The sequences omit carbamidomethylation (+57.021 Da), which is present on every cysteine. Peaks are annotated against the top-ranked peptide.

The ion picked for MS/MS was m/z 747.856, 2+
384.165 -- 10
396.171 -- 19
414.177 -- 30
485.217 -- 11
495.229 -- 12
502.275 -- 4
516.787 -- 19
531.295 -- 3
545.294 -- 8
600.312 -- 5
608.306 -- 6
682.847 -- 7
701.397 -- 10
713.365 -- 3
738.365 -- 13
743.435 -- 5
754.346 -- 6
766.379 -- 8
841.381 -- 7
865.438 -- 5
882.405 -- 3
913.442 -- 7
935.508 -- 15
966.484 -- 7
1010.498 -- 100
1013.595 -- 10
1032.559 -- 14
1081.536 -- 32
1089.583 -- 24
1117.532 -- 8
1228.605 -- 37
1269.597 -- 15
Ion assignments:
mz,ion
495.229,y(4)
608.306,y(5)
766.379,y(7)
913.442,y(8)
1010.498,y(9)
1081.536,y(10)
1228.605,y(11)
414.177,b(3)
485.217,b(4)
396.171,b(3)-18
Suggested sequence: EHFAPFGTITSCK
Reliability: 0.99
Competing matches: -
Mods: only the fixed ones
Elemental formula: C67H99N17O20S
Calculated monoisotopic mass: 1493.6973 Da
Bond coverage: 7 of 12
Neutral mass: 1493.697 Da

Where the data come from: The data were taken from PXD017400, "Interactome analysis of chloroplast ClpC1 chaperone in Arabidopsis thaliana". Organism of origin: Arabidopsis thaliana. Conditions of this sample: material: rosette leaf, StrepTactin affinity eluate. The peptides come from proteins digested with trypsin. Data acquired on Q Exactive.